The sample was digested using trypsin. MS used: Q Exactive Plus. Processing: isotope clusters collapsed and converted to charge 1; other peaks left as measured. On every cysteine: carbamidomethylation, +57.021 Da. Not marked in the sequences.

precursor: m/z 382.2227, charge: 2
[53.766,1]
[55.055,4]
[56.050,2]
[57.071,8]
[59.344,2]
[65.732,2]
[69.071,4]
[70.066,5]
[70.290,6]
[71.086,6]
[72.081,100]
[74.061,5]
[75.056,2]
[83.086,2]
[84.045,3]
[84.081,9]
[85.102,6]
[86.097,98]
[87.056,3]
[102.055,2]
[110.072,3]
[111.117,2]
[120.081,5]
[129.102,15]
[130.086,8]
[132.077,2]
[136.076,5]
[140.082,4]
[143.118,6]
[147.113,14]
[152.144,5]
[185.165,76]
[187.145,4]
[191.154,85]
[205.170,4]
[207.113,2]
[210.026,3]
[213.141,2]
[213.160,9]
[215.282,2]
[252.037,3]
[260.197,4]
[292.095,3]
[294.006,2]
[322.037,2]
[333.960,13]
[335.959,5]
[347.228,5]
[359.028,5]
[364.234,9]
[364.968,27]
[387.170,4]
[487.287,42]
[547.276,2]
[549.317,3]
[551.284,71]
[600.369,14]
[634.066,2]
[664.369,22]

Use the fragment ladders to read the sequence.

The precursor's neutral mass is 762.431 Da, given m/z 382.2227 and charge 2+.

y fragments, read from the C-terminus, starting with one water and one proton (19.018):
y1 147.113: +128.095 = K
y2 260.197: +113.084 = L/I
y3 347.228: +87.031 = S
y5 551.284: +204.056 = a gap consistent with G + M(+15.99)
y6 664.369: +113.085 = L/I
Spacing between the final y ion and MH+: 99.07 = V

So far the sequence reads VL<gap 204.056>SLK, with masses in place of the unread parts. Any L could be I.

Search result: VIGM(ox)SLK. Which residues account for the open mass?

The gap of 204.056 is GM(ox), calculated 204.057.
Whole peptide: calculated 762.431 Da, measured 762.431.

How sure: secure
Fragment annotation: 72.081 (imm V), 86.097 (imm L/I), 185.165 (a2), 551.284 (y5), 487.287 (y5-CH4SO), 664.369 (y6), 129.102 (y1-H2O), 600.369 (y6-CH4SO), 147.113 (y1), 213.160 (b2), 84.081 (imm K-NH3), 130.086 (y1-NH3), 347.228 (y3), 260.197 (y2), 292.095 (internal-GM(ox)S)